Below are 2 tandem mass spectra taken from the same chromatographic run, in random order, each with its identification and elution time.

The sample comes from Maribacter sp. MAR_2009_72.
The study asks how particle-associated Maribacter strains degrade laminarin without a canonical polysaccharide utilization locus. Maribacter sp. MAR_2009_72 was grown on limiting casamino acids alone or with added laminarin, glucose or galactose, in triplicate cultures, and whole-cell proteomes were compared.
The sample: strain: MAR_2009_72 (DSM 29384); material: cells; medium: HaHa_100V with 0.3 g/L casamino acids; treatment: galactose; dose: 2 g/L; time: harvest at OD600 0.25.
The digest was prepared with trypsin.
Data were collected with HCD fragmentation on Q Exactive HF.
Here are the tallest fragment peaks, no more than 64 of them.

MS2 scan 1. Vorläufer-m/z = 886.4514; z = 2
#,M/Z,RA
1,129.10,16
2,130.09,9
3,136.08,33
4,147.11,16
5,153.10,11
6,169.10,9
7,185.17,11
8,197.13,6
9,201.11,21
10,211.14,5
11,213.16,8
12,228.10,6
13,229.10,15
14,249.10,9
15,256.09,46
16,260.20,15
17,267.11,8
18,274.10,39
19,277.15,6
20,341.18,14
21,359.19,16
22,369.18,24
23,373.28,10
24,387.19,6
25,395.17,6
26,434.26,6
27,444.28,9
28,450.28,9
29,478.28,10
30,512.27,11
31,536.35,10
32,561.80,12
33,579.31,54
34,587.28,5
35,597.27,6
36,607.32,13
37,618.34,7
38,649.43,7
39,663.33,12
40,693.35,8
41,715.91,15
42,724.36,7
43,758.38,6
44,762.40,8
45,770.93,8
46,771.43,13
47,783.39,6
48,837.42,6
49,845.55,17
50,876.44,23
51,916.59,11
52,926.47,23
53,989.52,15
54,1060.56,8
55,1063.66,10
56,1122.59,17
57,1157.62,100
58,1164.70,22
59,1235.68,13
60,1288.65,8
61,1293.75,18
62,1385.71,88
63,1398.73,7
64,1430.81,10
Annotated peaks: 147.11 y1+; 434.26 y4+; 663.33 y6+; 762.40 y7+; 876.44 y8+; 989.52 y9+; 1060.56 y10+; 1157.62 y11+; 579.31 y11++; 1288.65 y12+; 1385.71 y13+; 693.35 y13++; 274.10 b3+; 387.19 b4+; 129.10 y1-H2O+; 130.09 y1-NH3+; 256.09 b3-H2O+; 369.18 b4-H2O+; 597.27 b6-H2O+; 359.19 a4+; 169.10 internal PA; 201.11 internal PM-CO; 211.14 internal LP; 229.10 internal PM
Top hit: N[Deamidated]GTLPMPAINVNDSVTK
Reliability: confident, 98%
RT (min): 62.2

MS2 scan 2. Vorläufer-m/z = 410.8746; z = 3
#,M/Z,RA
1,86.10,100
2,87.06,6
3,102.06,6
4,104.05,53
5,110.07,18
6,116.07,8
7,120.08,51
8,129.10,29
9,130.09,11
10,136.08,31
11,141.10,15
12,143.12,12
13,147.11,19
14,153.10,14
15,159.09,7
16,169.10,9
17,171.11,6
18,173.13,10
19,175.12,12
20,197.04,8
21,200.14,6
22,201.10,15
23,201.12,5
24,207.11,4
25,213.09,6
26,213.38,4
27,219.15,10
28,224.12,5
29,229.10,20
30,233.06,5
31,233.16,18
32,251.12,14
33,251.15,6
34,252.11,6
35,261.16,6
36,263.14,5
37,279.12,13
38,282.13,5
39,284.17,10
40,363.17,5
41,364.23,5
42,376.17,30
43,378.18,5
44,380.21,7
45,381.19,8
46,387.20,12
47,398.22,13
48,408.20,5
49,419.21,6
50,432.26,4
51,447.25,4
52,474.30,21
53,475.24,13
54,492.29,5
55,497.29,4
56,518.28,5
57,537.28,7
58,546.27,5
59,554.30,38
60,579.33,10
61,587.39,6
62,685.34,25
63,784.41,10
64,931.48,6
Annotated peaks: 147.11 y1+; 284.17 y2+; 398.22 y3+; 497.29 y4+; 554.30 y5+; 685.34 y6+; 784.41 y7+; 931.48 y8+; 387.20 y10+++; 169.10 b2+; 546.27 b5+; 129.10 y1-H2O+; 130.09 y1-NH3+; 380.21 y3-H2O+; 381.19 y3-NH3+; 537.28 y5-NH3+; 282.13 b3-H2O+; 141.10 a2+; 518.28 a5+; 376.17 internal PMF; 378.18 internal MFV; 408.20 internal GVNH; 475.24 internal PMFV; 87.06 Imm-N; 104.05 Imm-M; 110.07 Imm-H; 120.08 Imm-F
Top hit: APMFVMGVNHK
Reliability: confident, 99%
RT (min): 46.6